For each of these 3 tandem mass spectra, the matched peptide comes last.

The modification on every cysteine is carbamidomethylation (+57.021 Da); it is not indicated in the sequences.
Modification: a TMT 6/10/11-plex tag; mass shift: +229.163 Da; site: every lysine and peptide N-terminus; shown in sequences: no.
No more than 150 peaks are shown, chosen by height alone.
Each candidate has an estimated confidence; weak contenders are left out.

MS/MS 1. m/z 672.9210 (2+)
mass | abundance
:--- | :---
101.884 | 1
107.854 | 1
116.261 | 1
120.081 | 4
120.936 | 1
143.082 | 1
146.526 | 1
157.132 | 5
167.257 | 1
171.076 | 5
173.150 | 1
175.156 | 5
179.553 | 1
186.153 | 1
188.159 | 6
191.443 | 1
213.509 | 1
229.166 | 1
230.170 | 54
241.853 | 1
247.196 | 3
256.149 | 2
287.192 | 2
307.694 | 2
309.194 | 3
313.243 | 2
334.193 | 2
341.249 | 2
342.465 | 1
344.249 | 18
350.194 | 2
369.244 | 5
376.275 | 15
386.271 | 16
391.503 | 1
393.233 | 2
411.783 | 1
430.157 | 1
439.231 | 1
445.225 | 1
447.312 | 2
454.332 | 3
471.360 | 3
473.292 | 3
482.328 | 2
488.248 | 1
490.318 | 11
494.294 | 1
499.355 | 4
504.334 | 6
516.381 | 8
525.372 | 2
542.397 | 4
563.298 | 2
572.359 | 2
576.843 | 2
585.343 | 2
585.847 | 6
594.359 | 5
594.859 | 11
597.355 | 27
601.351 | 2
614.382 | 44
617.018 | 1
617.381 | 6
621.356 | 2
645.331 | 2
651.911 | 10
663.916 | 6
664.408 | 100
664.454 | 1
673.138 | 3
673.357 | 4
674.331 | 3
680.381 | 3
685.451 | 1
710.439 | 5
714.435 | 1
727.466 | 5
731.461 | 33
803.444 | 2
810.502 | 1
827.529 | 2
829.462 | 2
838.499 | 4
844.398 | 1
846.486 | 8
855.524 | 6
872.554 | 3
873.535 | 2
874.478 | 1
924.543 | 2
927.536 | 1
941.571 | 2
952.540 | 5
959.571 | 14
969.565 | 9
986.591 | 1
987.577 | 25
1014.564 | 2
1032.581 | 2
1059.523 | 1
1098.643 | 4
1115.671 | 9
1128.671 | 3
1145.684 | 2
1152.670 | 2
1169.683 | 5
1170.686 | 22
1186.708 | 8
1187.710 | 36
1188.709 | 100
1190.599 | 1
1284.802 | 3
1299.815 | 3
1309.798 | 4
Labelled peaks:
| m/z | ion |
|---|---|
| 376.275 | y1 +K |
| 490.318 | y2 +N |
| 731.461 | y4 +IQ |
| 846.486 | y5 +D |
| 959.571 | y6 +L |
| 386.271 | b1 +R |
| 499.355 | b2 +L |
| 614.382 | b3 +D |
| 727.466 | b4 +I |
| 855.524 | b5 +Q |
| 969.565 | b6 +N |
| 473.292 | y2-NH3 |
| 601.351 | y3-NH3 |
| 714.435 | y4-NH3 |
| 829.462 | y5-NH3 |
| 482.328 | b2-NH3 |
| 597.355 | b3-NH3 |
| 710.439 | b4-NH3 |
| 838.499 | b5-NH3 |
| 952.540 | b6-NH3 |
| 471.360 | a2 |
| 827.529 | a5 |
| 941.571 | a6 |
| 663.916 | p-H2O^2 |
| 664.408 | p-NH3^2 |
| 230.170 | intact tag |
Ranking:
1. RLDIQNK (99%)
Cleavages seen: 6 of 6; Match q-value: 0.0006

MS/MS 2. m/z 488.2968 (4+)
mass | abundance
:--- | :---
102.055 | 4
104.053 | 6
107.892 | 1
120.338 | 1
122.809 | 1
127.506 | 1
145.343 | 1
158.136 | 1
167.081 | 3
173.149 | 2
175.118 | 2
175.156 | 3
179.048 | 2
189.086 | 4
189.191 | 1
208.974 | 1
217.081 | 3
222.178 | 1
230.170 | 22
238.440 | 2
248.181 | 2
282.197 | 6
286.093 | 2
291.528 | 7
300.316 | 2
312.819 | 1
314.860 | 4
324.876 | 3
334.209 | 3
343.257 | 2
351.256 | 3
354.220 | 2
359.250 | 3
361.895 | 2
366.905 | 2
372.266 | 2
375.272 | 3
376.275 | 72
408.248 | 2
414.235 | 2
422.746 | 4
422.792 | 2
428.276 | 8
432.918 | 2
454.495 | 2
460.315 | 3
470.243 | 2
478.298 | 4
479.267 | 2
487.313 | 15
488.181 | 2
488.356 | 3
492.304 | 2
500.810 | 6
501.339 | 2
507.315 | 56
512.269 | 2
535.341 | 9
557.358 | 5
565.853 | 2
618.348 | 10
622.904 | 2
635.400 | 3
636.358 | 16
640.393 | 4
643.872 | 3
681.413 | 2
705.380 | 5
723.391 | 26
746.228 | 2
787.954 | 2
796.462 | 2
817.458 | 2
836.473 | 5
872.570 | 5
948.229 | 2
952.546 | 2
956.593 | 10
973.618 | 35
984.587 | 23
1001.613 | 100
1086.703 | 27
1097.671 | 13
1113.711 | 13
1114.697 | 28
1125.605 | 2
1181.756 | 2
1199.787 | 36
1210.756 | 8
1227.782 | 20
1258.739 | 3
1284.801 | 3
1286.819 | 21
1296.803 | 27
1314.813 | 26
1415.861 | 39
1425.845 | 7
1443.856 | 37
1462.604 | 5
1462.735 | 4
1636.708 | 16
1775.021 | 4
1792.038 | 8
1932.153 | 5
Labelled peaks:
| m/z | ion |
|---|---|
| 376.275 | y1 +K |
| 507.315 | y2 +M |
| 636.358 | y3 +E |
| 723.391 | y4 +S |
| 836.473 | y5 +L |
| 372.266 | b2^2 +KR |
| 872.570 | b3 +E |
| 291.528 | b3^3 |
| 1001.613 | b4 +E |
| 1114.697 | b5 +I |
| 1227.782 | b6 +L |
| 1314.813 | b7 +S |
| 1443.856 | b8 +E |
| 787.954 | b9^2 +M |
| 359.250 | y1-NH3 |
| 618.348 | y3-H2O |
| 705.380 | y4-H2O |
| 428.276 | b3-NH3^2 |
| 984.587 | b4-NH3 |
| 492.304 | b4-H2O^2 |
| 1097.671 | b5-NH3 |
| 1210.756 | b6-NH3 |
| 1296.803 | b7-H2O |
| 1425.845 | b8-H2O |
| 973.618 | a4 |
| 1086.703 | a5 |
| 1199.787 | a6 |
| 1286.819 | a7 |
| 1415.861 | a8 |
| 189.086 | internal SE-CO |
| 217.081 | internal SE |
| 102.055 | immonium E |
| 104.053 | immonium M |
| 230.170 | intact tag |
Ranking:
1. KREEILSEMK (99%)
Cleavages seen: 8 of 9; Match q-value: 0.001

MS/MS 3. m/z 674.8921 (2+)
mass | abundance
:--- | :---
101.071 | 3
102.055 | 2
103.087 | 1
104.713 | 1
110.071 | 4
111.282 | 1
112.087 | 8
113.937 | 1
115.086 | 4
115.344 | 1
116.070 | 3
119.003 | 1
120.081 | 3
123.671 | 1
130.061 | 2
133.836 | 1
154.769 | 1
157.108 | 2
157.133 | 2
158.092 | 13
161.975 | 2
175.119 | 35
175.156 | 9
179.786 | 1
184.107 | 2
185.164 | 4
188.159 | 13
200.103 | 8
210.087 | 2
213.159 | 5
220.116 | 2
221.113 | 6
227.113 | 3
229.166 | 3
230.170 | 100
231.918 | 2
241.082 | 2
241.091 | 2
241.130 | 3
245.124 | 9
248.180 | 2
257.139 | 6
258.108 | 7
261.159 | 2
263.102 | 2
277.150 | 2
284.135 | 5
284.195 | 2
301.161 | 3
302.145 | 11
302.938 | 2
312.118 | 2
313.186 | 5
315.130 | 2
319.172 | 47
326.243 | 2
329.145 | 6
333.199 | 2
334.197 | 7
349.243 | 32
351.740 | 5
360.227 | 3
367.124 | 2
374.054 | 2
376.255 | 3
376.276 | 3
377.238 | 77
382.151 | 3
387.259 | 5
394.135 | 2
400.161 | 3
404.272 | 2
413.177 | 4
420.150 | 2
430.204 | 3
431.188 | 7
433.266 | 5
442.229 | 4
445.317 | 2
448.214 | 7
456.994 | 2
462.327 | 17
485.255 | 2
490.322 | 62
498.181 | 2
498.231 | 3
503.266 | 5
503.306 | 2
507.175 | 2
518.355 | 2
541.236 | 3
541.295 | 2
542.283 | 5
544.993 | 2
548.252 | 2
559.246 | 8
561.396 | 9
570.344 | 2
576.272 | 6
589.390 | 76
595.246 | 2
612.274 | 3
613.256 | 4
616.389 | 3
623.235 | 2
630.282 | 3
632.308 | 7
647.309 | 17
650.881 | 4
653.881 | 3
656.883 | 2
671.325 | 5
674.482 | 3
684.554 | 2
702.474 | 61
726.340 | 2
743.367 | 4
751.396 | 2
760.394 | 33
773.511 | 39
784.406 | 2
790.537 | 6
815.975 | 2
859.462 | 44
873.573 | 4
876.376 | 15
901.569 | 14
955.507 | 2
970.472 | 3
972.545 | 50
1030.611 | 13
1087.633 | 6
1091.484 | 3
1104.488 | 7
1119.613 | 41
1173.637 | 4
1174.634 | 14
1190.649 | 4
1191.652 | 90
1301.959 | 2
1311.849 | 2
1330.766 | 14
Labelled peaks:
| m/z | ion |
|---|---|
| 175.119 | y1 +R |
| 319.172 | y3 +GS |
| 448.214 | y4 +E |
| 576.272 | y5 +Q |
| 647.309 | y6 +A |
| 760.394 | y7 +L |
| 859.462 | y8 +V |
| 972.545 | y9 +I |
| 377.238 | b1 +F |
| 490.322 | b2 +I |
| 589.390 | b3 +V |
| 702.474 | b4 +L |
| 773.511 | b5 +A |
| 901.569 | b6 +Q |
| 1030.611 | b7 +E |
| 1087.633 | b8 +G |
| 157.108 | y1-H2O |
| 158.092 | y1-NH3 |
| 245.124 | y2-NH3 |
| 301.161 | y3-H2O |
| 302.145 | y3-NH3 |
| 430.204 | y4-H2O |
| 431.188 | y4-NH3 |
| 559.246 | y5-NH3 |
| 630.282 | y6-NH3 |
| 743.367 | y7-NH3 |
| 349.243 | a1 |
| 462.327 | a2 |
| 561.396 | a3 |
| 674.482 | a4 |
| 873.573 | a6 |
| 185.164 | internal IV-CO |
| 200.103 | internal AQ |
| 213.159 | internal IV |
| 258.108 | internal QE |
| 284.195 | internal VLA |
| 313.186 | internal LAQ |
| 315.130 | internal QEG |
| 326.243 | internal IVL |
| 329.145 | internal AQE |
| 442.229 | internal LAQE |
| 101.071 | immonium Q |
| 102.055 | immonium E |
| 112.087 | immonium R-NH3 |
| 120.081 | immonium F |
| 230.170 | intact tag |
Ranking:
1. FIVLAQEGSR (99%)
Cleavages seen: 9 of 9; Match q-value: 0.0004

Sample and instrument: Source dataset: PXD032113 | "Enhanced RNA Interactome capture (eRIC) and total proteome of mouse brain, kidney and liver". Origin (species): Mus musculus. Proteins were cut into peptides with trypsin. Which instrument? Orbitrap Fusion Lumos.